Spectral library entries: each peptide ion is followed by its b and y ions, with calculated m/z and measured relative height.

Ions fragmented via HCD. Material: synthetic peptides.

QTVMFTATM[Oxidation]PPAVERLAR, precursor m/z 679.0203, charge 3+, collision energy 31
175.119=2524 "y1"
230.114=4008 "b2"
329.182=1876 "b3"
460.222=399 "b4"
504.801=5014 "y9^2+"
515.341=502 "y4"
578.319=1861 "y10^2+"
628.843=2585 "y11^2+"
664.361=3864 "y12^2+"
714.885=9999 "y13^2+"
788.419=9071 "y14^2+"
853.939=6967 "y15^2+"
903.474=5029 "y16^2+"
953.997=1137 "y17^2+"
1008.595=922 "y9"

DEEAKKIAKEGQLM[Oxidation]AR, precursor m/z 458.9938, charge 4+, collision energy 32
175.119=2871 "y1"
197.099=488 "y3^2+"
245.077=9057 "b2"
246.156=7958 "y2"
253.641=1728 "y4^2+"
351.177=117 "b6^2+"
374.119=2330 "b3"
378.210=126 "y10^3+"
393.191=9999 "y3"
400.547=244 "b11^3+"
407.719=763 "b7^2+"
420.908=833 "y11^3+"
443.233=2485 "b12^3+"
443.237=2485 "b8^2+"
445.157=802 "b4"
463.606=1848 "y12^3+"
474.750=3635 "y8^2+"
487.285=3283 "y13^3+"
506.276=5571 "y4"
507.285=1544 "b9^2+"
510.269=7216 "y9^2+"
530.299=6513 "y14^3+"
566.811=3862 "y10^2+"
571.806=373 "b10^2+"
573.314=2086 "y15^3+"
600.317=525 "b11^2+"
630.858=3432 "y11^2+"
634.334=709 "y5"
664.346=1483 "b12^2+"
691.356=2790 "y6"
694.906=542 "y12^2+"
701.346=731 "b6"
720.888=481 "b13^2+"
730.424=216 "y13^2+"
814.430=197 "b7"
820.398=2361 "y7"
885.468=221 "b8"
948.493=435 "y8"
1019.530=268 "y9"

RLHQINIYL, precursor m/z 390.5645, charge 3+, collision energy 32
132.102=3171 "y1"
204.129=232 "b3^2+"
268.159=5380 "b4^2+"
270.192=366 "b2"
295.165=399 "y2"
324.701=3017 "b5^2+"
381.722=9999 "b6^2+"
407.251=2912 "b3"
408.249=512 "y3"
438.264=601 "b7^2+"
535.310=3181 "b4"
648.394=1075 "b5"
762.437=4179 "b6"
763.435=1721 "y6"
875.521=458 "b7"

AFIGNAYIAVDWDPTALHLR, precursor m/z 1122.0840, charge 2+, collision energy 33
175.119=450 "y1"
219.113=961 "b2"
288.203=354 "y2"
332.197=281 "b3"
389.218=153 "b4"
425.262=908 "y3"
503.261=424 "b5"
538.346=527 "y4"
574.298=1252 "b6"
609.383=248 "y5"
612.312=28 "y10^2+"
697.365=33 "y12^2+"
710.431=42 "y6"
737.362=569 "b7"
807.484=9999 "y7"
850.446=228 "b8"
921.483=186 "b9"
922.510=1015 "y8"
1020.551=102 "b10"
1108.590=2307 "y9"
1223.617=2519 "y10"
1322.685=1837 "y11"
1393.722=3620 "y12"
1506.806=1780 "y13"
1669.870=732 "y14"
1740.907=224 "y15"
1911.971=43 "y17"